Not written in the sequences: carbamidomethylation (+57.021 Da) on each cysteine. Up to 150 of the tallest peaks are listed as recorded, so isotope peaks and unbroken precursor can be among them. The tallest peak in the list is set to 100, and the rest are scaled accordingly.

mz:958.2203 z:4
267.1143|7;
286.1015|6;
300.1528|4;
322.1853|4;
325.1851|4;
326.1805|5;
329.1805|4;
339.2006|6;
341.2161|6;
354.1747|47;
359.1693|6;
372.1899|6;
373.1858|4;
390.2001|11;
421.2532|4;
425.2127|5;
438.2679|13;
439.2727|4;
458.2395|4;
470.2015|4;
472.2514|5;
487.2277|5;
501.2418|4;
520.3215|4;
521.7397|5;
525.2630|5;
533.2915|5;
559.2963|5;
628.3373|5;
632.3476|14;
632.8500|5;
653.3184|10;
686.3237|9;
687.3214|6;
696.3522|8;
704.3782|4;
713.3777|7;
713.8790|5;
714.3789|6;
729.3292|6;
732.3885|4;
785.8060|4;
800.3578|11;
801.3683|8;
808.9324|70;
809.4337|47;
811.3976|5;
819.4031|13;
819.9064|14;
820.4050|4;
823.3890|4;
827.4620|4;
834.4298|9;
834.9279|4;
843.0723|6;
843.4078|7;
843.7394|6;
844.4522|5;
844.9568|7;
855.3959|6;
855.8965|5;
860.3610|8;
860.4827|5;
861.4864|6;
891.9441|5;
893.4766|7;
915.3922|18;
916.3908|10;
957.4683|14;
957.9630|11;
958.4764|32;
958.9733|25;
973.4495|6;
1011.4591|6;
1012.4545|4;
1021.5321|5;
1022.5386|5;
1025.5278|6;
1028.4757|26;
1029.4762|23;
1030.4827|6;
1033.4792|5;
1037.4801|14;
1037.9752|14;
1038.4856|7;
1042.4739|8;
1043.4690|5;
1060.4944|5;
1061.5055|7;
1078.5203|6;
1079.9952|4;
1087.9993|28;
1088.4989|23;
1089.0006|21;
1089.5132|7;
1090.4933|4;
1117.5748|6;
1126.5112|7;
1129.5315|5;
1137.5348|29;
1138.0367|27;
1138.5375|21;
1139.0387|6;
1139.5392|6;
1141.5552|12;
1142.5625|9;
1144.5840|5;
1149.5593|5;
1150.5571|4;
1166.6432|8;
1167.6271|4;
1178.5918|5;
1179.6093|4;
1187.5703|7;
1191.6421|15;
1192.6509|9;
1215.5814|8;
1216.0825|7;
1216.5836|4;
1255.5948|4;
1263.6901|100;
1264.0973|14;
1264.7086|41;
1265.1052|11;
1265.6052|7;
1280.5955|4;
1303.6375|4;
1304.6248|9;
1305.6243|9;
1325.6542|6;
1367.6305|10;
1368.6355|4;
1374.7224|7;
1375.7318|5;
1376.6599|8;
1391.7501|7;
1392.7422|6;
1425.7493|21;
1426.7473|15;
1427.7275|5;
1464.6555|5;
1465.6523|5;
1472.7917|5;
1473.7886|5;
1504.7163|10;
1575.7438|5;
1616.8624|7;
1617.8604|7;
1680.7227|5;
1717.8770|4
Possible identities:
1. EIFIQTITQDNPGVVTCMDNQPHGLQTGQSVVFR: 90%
Theoretical neutral mass: 3828.8563 Da | Bonds covered: 16 of 33 | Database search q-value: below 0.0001 | Source protein: Ubiquitin-like modifier-activating enzyme 6 (UBA6, A0A671UDF8) | Measured neutral mass: 3828.852 Da | Residues the ladder does not order: E1-F3, I4-T6, I7-N11, G13-V14, C17-M18, N20-Q21, P22-H23, G24-L25, T27-S30, F33-R34
Annotation: 322.1853 (y2), 421.2532 (y3), 520.3215 (y4), 893.4766 (y8), 1021.5321 (y9), 1191.6421 (y11), 1425.7493 (y13), 713.3777 (y13^2+), 834.4298 (y15^2+), 891.9441 (y16^2+), 1037.4801 (y18^2+), 1087.9993 (y19^2+), 1137.5348 (y20^2+), 1215.5814 (y22^2+), 1264.0973 (y23^2+), 843.0723 (y23^3+), 390.2001 (b3), 732.3885 (b6), 1303.6375 (b11), 559.2963 (y10-NH3^2+), 704.3782 (y13-H2O^2+), 1028.4757 (y18-H2O^2+), 1255.5948 (y23-NH3^2+), 372.1899 (b3-H2O), 827.4620 (b7-H2O), 713.8790 (y13^2+ isotope), 714.3789 (y13^2+ 2nd isotope), 834.9279 (y15^2+ isotope), 843.4078 (y23^3+ isotope), 843.7394 (y23^3+ 2nd isotope), 1022.5386 (y9 isotope), 1037.9752 (y18^2+ isotope), 1038.4856 (y18^2+ 2nd isotope), 1088.4989 (y19^2+ isotope), 1089.0006 (y19^2+ 2nd isotope), 1138.0367 (y20^2+ isotope), 1138.5375 (y20^2+ 2nd isotope), 1139.0387 (y20^2+ 3rd isotope), 1192.6509 (y11 isotope), 1216.0825 (y22^2+ isotope), 1216.5836 (y22^2+ 2nd isotope), 1426.7473 (y13 isotope)

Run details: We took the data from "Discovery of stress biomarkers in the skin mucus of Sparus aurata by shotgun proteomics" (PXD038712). Sample organism: Sparus aurata. Enzyme: trypsin. MS instrument: Q Exactive.